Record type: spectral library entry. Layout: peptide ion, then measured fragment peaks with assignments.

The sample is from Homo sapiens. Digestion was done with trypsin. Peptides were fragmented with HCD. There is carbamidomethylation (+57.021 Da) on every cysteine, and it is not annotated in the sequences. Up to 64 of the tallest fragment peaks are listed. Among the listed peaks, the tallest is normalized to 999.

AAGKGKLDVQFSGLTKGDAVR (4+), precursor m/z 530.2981
101.071	113	imm. Q
102.055	130	?
110.072	137	?
115.087	331	a2
120.081	317	imm. F
129.102	999	?
130.087	63	?
133.043	151	?
136.076	388	?
141.102	62	?
143.081	136	b2
143.118	81	?
147.113	98	?
155.081	63	?
157.133	93	?
158.092	94	y1-NH3
169.097	54	?
173.092	63	?
175.119	394	y1
181.061	55	?
183.149	94	?
186.087	69	?
186.124	181	?
187.108	96	?
199.071	54	?
201.124	108	?
215.139	65	?
223.106	49	?
228.134	80	?
230.150	81	?
243.133	49	?
255.145	81	?
258.146	52	int. SGL
272.172	165	?
303.214	150	?
314.137	62	?
332.147	55	?
345.224	250	y3
371.242	118	int. GKGK
373.712	58	y7 2+
445.229	49	?
458.765	60	y9 2+
459.702	55	?
460.253	51	y4
502.280	112	y10 2+
517.273	485	y5
525.246	49	?
534.304	114	?
575.816	105	y11 2+
605.258	51	?
621.336	199	b13-H2O 2+
622.332	83	?
631.333	98	y12-NH3 2+
645.367	190	y6
676.323	82	?
746.414	175	y7
775.419	80	?
781.360	52	?
807.368	107	?
868.392	52	?
916.521	76	y9
936.408	158	?
985.548	54	y10-H2O
1003.555	105	y10
Assignment confidence: 99%